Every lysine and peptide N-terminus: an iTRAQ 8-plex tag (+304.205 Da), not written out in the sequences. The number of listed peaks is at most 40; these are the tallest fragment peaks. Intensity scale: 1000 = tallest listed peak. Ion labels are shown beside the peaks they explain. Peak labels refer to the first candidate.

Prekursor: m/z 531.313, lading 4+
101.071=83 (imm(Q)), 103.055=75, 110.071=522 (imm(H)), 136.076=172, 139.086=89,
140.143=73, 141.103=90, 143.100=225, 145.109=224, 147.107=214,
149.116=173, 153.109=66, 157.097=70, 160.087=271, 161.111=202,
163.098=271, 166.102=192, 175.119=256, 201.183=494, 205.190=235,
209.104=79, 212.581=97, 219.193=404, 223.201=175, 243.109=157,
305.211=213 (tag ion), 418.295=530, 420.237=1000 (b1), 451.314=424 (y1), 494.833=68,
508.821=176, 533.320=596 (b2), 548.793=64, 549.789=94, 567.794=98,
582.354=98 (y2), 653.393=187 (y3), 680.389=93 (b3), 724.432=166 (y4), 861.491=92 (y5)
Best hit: DLFNQLLIHAAMK
Match confidence: 0.99
Calculated mass: 2121.2230 Da; Matched intensity: 39%; Cleavages seen: 8 of 12; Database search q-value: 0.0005; From protein: Tetratricopeptide repeat protein 38 (A0A3Q1G6R1); Taxon: Acanthochromis polyacanthus; Observed mass: 2121.223 Da; Stretches of unproven order: N4-I8

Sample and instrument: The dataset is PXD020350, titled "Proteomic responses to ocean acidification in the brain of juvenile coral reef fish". The specimen is from Acanthochromis polyacanthus. Conditions of this sample: material: whole brain; time: juvenile, 5 weeks old; extract: protein, tryptic peptides, SCX fractionated; mixed channels: control and elevated CO2 (short-term, long-term, inter-generational) for sensitive and tolerant parental phenotypes. The peptides come from proteins digested with trypsin. Data acquired on Q Exactive HF.